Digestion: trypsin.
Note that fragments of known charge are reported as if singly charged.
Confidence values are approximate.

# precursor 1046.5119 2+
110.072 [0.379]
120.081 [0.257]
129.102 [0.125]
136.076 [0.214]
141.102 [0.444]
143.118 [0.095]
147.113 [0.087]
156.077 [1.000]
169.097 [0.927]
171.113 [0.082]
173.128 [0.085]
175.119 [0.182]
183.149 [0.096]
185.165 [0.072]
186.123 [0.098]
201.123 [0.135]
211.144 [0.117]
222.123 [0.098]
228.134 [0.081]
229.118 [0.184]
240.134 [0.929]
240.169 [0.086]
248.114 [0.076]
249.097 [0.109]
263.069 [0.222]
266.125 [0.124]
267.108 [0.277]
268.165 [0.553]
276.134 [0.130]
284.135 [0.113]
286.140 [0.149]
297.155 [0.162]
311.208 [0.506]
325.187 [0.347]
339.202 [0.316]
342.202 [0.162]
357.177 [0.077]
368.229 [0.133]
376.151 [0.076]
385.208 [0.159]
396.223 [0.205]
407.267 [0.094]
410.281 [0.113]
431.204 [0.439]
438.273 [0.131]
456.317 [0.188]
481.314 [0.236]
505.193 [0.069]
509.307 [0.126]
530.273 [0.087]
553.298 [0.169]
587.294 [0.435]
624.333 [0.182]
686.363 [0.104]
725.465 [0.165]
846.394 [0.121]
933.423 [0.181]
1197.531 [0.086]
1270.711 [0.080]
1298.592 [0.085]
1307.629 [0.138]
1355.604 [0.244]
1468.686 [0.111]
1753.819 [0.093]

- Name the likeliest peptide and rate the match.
  APAVGIDLGTTYSC(cam)VGVFQH (very strong)

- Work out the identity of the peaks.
  156.077 -> y1+, 284.135 -> y2+, 431.204 -> y3+, 530.273 -> y4+, 587.294 -> y5+, 686.363 -> y6+, 846.394 -> y7+, 933.423 -> y8+, 1197.531 -> y10+, 1298.592 -> y11+, 1355.604 -> y12+, 1468.686 -> y13+, 1753.819 -> y16+, 169.097 -> b2+, 240.134 -> b3+, 339.202 -> b4+, 396.223 -> b5+, 509.307 -> b6+, 624.333 -> b7+, 266.125 -> y2-H2O+, 267.108 -> y2-NH3+, 222.123 -> b3-H2O+, 141.102 -> a2+, 311.208 -> a4+, 368.229 -> a5+, 481.314 -> a6+, 143.118 -> int. AV-CO, 171.113 -> int. AV, 201.123 -> int. ID-CO, 228.134 -> int. AVG, 229.118 -> int. ID, 268.165 -> int. PAV, 276.134 -> int. FQ, 286.140 -> int. GID, 325.187 -> int. PAVG, 342.202 -> int. IDL, 385.208 -> int. VGID, 438.273 -> int. PAVGI, 553.298 -> int. PAVGID, 110.072 -> imm(H), 120.081 -> imm(F), 136.076 -> imm(Y)

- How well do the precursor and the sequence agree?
  By calculation the m/z is 1046.5120, which means an error of -0.1 ppm.